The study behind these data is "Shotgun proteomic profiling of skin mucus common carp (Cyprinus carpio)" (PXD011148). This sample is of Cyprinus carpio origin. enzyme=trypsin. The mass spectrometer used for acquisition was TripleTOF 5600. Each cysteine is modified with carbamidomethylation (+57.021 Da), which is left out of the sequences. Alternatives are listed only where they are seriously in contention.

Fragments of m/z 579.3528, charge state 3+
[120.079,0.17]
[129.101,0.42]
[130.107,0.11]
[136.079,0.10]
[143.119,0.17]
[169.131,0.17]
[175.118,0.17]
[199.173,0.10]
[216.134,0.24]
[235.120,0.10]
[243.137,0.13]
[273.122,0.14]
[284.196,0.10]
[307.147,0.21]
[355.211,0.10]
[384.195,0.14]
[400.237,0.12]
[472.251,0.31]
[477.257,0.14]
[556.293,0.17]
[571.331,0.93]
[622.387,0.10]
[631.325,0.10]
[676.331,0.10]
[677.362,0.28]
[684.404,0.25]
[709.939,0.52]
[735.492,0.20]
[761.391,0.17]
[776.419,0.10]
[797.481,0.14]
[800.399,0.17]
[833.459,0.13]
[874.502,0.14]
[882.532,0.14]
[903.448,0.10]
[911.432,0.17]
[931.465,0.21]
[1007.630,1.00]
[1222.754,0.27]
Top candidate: AVFPVSKPIIIVAPER
P(correct): 0.99
Elemental formula: C83H138N20O20
Theoretical neutral mass: 1735.0396 Da
Precursor mass error: -1.8 ppm
Explained intensity: 52%
Backbone bonds with an ion: 8 of 15
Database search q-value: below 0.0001
Protein match: Uncharacterized protein LOC109079236 isoform X1 (LOC109079236, A0A9Q9V8H0)
Protein positions: 295-310
Stretches of unproven order: A1-F3, P4-V5, S6-K7, P8-I9, A13-E15
Annotated peaks: [(120.079, "imm. F"), (143.119, "a2"), (175.118, "y1"), (216.134, "int SK"), (284.196, "int IVA"), (384.195, "y3-NH3"), (472.251, "y4"), (571.331, "y5"), (684.404, "y6"), (709.939, "y13^2+"), (797.481, "y7"), (1007.630, "y9"), (1222.754, "y11")]